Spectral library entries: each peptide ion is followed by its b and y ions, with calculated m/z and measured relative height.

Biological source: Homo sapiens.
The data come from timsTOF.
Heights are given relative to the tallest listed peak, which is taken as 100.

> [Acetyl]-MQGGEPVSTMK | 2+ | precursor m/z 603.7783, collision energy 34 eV
905.440/100 [y_9]
416.160/81 [b_4]
662.354/65 [y_6]
791.397/60 [y_7]
466.233/56 [y_4]
848.418/41 [y_8]
1033.498/28 [y_10]
565.301/20 [y_5]

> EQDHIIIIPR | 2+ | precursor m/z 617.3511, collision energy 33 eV
611.424/100 [y_5]
498.340/90 [y_4]
724.508/49 [y_6]
861.567/46 [y_7]
736.362/41 [b_6]
385.256/40 [y_3]
510.194/40 [b_4]
272.172/39 [y_2]
373.135/38 [b_3]
623.278/36 [b_5]
1059.583/29 [b_9]
962.531/21 [b_8]
849.446/19 [b_7]
976.594/16 [y_8]
1104.652/13 [y_9]

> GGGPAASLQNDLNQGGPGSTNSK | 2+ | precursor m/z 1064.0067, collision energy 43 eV
932.443/100 [y_10]
593.289/94 [y_6]
498.231/74 [b_7]
1388.640/71 [y_14]
1046.486/66 [y_11]
804.385/61 [y_9]
1159.570/60 [y_12]
536.267/55 [y_5]
739.373/54 [b_9]
853.416/51 [b_10]
611.315/41 [b_8]
1195.570/37 [b_13]
1081.527/33 [b_12]
747.363/31 [y_8]
690.342/22 [y_7]
968.443/19 [b_11]

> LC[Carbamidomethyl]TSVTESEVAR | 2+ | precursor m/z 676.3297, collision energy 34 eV
561.299/100 [y_5]
977.490/78 [y_9]
1078.537/77 [y_10]
791.389/65 [y_7]
274.122/62 [b_2]
890.458/49 [y_8]
375.170/38 [b_3]
791.360/36 [b_7]
561.270/31 [b_5]
662.318/23 [b_6]
690.342/22 [y_6]
462.202/19 [b_4]
345.224/17 [y_3]
474.267/15 [y_4]
1238.568/12 [y_11]

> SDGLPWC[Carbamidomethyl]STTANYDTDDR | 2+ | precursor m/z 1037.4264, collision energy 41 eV
506.221/100 [y_4]
373.172/99 [b_4]
816.334/97 [b_7]
290.146/90 [y_2]
1258.518/78 [y_11]
1176.499/67 [b_11]
621.247/63 [y_5]
260.088/62 [b_3]
656.304/60 [b_6]
1070.438/57 [y_9]
1004.414/43 [b_9]
784.311/38 [y_6]
1105.462/34 [b_10]
1418.549/34 [y_12]
1171.486/32 [y_10]
405.173/30 [y_3]
969.391/30 [y_8]
898.354/25 [y_7]

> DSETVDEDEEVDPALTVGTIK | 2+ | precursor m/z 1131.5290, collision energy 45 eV
517.334/100 [y_5]
776.294/93 [b_7]
332.109/64 [b_3]
1149.407/60 [b_10]
899.556/54 [y_9]
618.382/47 [y_6]
647.252/47 [b_6]
418.266/46 [y_4]
433.157/45 [b_4]
532.225/44 [b_5]
1014.583/38 [y_10]
1615.806/37 [y_15]
1248.475/37 [b_11]
891.321/35 [b_8]
1020.364/35 [b_9]
1113.651/34 [y_11]
1363.502/32 [b_12]
1644.676/29 [b_15]
731.466/24 [y_7]
1242.694/24 [y_12]
1371.737/24 [y_13]
1486.764/22 [y_14]
1531.592/17 [b_14]

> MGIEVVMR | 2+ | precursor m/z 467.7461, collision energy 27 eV
803.444/100 [y_7]
633.339/91 [y_5]
405.228/68 [y_3]
746.423/55 [y_6]
629.333/47 [b_6]
530.264/44 [b_5]
302.153/44 [b_3]
504.296/42 [y_4]
306.159/36 [y_2]
431.196/18 [b_4]

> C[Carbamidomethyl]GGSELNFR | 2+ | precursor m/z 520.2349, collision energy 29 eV
549.314/100 [y_4]
275.081/76 [b_3]
879.432/68 [y_8]
718.282/36 [b_7]
436.230/35 [y_3]
822.410/30 [y_7]
362.113/28 [b_4]
678.357/26 [y_5]
765.389/21 [y_6]
865.351/20 [b_8]
491.155/18 [b_5]

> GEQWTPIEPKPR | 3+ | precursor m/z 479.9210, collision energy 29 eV
497.319/100 [y_4]
418.753/78 [y_7++]
626.362/51 [y_5]
836.499/50 [y_7]
469.277/16 [y_8++]
400.267/16 [y_3]
739.446/15 [y_6]
562.317/15 [y_9++]
249.163/11 [y_4++]
315.130/9 [b_3]
626.346/9 [y_10++]
937.547/8 [y_8]
272.172/7 [y_2]
370.227/6 [y_6++]
501.209/4 [b_4]
602.257/3 [b_5]
699.310/3 [b_6]
1123.626/2 [y_9]

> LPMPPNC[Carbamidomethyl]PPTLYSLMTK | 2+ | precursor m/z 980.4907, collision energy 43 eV
579.317/100 [y_5]
650.333/79 [b_6]
211.144/75 [b_2]
342.185/62 [b_3]
439.237/53 [b_4]
1424.691/38 [y_12]
907.416/23 [b_8]
956.512/17 [y_8]

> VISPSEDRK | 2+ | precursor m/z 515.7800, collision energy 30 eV
731.368/100 [y_6]
818.400/94 [y_7]
418.241/43 [y_3]
303.214/30 [y_2]
634.315/29 [y_5]
547.283/25 [y_4]
931.484/25 [y_8]
300.192/12 [b_3]

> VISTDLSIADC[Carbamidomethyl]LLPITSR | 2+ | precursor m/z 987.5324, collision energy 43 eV
573.336/100 [y_5]
516.266/23 [b_5]
363.199/18 [y_3]
476.283/17 [y_4]
686.420/17 [y_6]
1074.561/17 [y_9]
629.350/13 [b_6]
213.160/13 [b_2]
799.504/11 [y_7]
716.383/10 [b_7]
300.192/9 [b_3]
1145.598/9 [y_10]
262.151/9 [y_2]
900.504/8 [b_9]
1345.714/8 [y_12]
1015.531/7 [b_10]
829.467/7 [b_8]
959.534/6 [y_8]
1175.561/6 [b_11]
1401.729/6 [b_13]
1573.825/5 [y_14]
401.239/4 [b_4]
1258.682/4 [y_11]
1288.645/4 [b_12]

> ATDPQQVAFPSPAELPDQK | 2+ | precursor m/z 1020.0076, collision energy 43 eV
1299.658/100 [y_12]
487.251/88 [y_4]
800.415/81 [y_7]
275.171/73 [y_2]
897.468/69 [y_8]
1081.552/67 [y_10]
740.357/66 [b_7]
1142.548/58 [b_11]
729.378/42 [y_6]
811.394/39 [b_8]
1228.621/39 [y_11]
600.335/32 [y_5]
1552.764/29 [b_15]
958.463/27 [b_9]

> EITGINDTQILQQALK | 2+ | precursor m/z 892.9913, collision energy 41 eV
1271.695/100 [y_11]
1042.625/90 [y_9]
587.351/84 [y_5]
844.405/69 [b_8]
459.293/67 [y_4]
1384.779/57 [y_12]
813.519/50 [y_7]
331.234/50 [y_3]
700.435/45 [y_6]
514.287/43 [b_5]
401.203/42 [b_4]
260.197/41 [y_2]
941.578/40 [y_8]
1542.849/37 [y_14]
1157.652/33 [y_10]
1085.547/29 [b_10]
743.357/28 [b_7]
628.330/24 [b_6]
344.182/23 [b_3]
1198.631/15 [b_11]